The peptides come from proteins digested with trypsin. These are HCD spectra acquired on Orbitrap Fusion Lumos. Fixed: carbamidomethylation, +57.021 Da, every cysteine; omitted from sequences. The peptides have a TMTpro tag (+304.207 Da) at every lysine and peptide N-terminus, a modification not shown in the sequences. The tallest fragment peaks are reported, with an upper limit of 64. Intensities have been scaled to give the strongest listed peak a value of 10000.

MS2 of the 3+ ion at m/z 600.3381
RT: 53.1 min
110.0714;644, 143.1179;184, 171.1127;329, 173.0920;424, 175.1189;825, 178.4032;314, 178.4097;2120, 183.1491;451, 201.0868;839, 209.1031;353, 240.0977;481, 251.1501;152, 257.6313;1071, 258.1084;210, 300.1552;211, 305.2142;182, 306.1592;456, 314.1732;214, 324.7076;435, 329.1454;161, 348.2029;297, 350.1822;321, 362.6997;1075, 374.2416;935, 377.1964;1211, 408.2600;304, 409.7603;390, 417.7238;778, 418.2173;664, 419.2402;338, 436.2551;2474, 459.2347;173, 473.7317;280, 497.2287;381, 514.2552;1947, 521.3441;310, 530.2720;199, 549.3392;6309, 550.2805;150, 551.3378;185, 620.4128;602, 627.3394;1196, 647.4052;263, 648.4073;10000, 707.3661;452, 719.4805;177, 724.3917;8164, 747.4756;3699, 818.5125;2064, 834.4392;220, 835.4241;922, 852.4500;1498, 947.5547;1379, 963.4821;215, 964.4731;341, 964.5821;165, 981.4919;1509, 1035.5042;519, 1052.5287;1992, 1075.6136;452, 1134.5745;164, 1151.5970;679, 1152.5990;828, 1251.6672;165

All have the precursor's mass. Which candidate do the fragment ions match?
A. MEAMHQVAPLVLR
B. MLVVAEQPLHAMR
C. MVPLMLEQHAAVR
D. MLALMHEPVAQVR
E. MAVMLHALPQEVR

The answer is B.

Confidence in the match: almost certain, 99%
Annotated peaks: 110.0714 -> H immonium; 143.1179 -> int. VA-28; 171.1127 -> int. VA; 173.0920 -> int. AE-28; 175.1189 -> y1; 201.0868 -> int. AE; 209.1031 -> int. HA; 240.0977 -> int. EQ-18; 251.1501 -> int. LH; 257.6313 -> y4^2+; 258.1084 -> int. EQ; 300.1552 -> int. VAE; 305.2142 -> cleaved tag; 306.1592 -> y2; 314.1732 -> y5^2+; 329.1454 -> int. AEQ; 348.2029 -> int. PLH; 362.6997 -> y6^2+; 377.1964 -> y3; 408.2600 -> a1; 418.2173 -> y7-17^2+; 419.2402 -> int. PLHA; 436.2551 -> b1; 497.2287 -> y4-17; 514.2552 -> y4; 521.3441 -> a2; 549.3392 -> b2; 550.2805 -> int. PLHAM; 620.4128 -> a3; 627.3394 -> y5; 648.4073 -> b3; 707.3661 -> y6-17; 719.4805 -> a4; 724.3917 -> y6; 747.4756 -> b4; 818.5125 -> b5; 835.4241 -> y7-17; 852.4500 -> y7; 947.5547 -> b6; 963.4821 -> y8-18; 964.4731 -> y8-17; 981.4919 -> y8; 1035.5042 -> y9-17; 1052.5287 -> y9; 1075.6136 -> b7; 1134.5745 -> y10-17; 1151.5970 -> y10; 1152.5990 -> y10 isotope